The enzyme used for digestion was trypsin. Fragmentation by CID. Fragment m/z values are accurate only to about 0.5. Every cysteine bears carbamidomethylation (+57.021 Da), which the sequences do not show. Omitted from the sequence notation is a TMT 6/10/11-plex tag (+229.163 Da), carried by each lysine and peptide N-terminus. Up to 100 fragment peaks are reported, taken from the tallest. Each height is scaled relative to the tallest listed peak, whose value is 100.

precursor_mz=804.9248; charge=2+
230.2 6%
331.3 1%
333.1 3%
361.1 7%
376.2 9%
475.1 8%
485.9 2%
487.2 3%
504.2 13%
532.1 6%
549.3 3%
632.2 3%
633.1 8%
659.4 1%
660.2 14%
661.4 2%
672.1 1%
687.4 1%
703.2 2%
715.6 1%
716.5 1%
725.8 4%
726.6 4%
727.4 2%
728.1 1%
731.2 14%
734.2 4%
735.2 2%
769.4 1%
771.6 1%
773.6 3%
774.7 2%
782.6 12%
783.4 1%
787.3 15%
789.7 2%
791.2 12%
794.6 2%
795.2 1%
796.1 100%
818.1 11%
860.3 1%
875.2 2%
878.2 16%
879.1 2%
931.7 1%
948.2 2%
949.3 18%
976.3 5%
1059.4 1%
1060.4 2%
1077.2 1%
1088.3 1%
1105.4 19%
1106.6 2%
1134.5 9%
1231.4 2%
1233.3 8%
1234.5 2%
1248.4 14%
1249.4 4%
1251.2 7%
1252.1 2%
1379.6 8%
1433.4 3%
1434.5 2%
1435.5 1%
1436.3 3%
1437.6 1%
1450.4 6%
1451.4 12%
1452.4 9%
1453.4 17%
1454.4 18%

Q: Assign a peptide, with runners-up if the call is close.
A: MNGQASGTEQK
Confidence: high, 99%

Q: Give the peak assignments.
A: 333.1 = a1 | 361.1 = b1 | 376.2 = y1 | 475.1 = b2 | 487.2 = y2-NH3 | 504.2 = y2 or a3 | 532.1 = b3 | 632.2 = a4 | 633.1 = y3 | 660.2 = b4 | 703.2 = a5 | 731.2 = b5 | 734.2 = y4 | 735.2 = y4 iso1 | 791.2 = y5 | 796.1 = parent-H2O++ | 818.1 = b6 | 875.2 = b7 | 878.2 = y6 | 879.1 = y6 iso1 | 949.3 = y7 | 976.3 = b8 | 1060.4 = y8-NH3 | 1105.4 = b9 | 1134.5 = y9 | 1231.4 = y10-NH3 | 1233.3 = b10 | 1234.5 = b10 iso1 | 1248.4 = y10 | 1249.4 = y10 iso1

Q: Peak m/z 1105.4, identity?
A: The ion b9 gives the peak at m/z 1105.4; it corresponds to the first 9 residues (MNGQASGTE), charge 1+.

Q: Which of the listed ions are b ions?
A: b1, b2, b3, b4, b5, b6, b7, b8, b9 and b10.

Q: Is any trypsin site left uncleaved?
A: None present.

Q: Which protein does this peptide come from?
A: Protein AF1q (Mllt11, P97783), residues 49 to 59.